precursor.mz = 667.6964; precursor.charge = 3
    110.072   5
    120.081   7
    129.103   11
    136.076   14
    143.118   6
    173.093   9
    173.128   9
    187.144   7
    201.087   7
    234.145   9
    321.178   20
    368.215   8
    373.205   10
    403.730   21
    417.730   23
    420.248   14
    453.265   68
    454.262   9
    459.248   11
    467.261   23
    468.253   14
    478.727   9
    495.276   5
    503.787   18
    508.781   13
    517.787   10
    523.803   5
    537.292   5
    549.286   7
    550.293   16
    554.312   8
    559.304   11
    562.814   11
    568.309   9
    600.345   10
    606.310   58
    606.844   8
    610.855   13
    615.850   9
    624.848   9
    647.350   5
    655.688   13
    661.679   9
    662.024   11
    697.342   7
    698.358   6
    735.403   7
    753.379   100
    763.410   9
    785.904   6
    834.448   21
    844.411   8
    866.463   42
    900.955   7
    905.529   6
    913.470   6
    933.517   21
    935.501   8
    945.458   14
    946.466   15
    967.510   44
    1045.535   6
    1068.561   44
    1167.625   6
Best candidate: SLRDKYAVTTLFGEVSSK
Confidence in the match: almost certain, 99%
Chemical formula: C89H145N23O29
Error: +4.8 ppm
Explained intensity: 60%
Backbone bonds with an ion: 12 of 17
Protein match: Large ribosomal subunit protein bL17 (rplQ, F0RF19)
Measured neutral mass: 2000.067 Da
Stretches of unproven order: S1-K5, S17-K18
Ions assigned:
- 120.081: immonium F
- 129.103: y1-H2O
- 136.076: immonium Y
- 173.128: a2
- 234.145: y2
- 321.178: y3
- 373.205: b6-H2O^2
- 417.730: b7^2
- 420.248: y4
- 467.261: b8^2
- 508.781: b9-H2O^2
- 517.787: b9^2
- 549.286: y5
- 559.304: b10-H2O^2
- 568.309: b10^2
- 600.345: b5
- 606.310: y6
- 615.850: b11-H2O^2
- 624.848: b11^2
- 662.024: precursor-NH3^3
- 753.379: y7
- 763.410: b6
- 834.448: b7
- 866.463: y8
- 933.517: b8
- 967.510: y9
- 1068.561: y10
- 1167.625: y11

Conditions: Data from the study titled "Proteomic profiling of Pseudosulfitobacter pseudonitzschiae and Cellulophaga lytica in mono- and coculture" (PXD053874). The study's record names Cellulophaga lytica and Pseudosulfitobacter pseudonitzschiae. Conditions of this sample: material: cells from agar colonies; medium: RMAR agar (1.2% agar). Proteins were proteolysed with trypsin. Data were collected with HCD fragmentation on Orbitrap Exploris 480.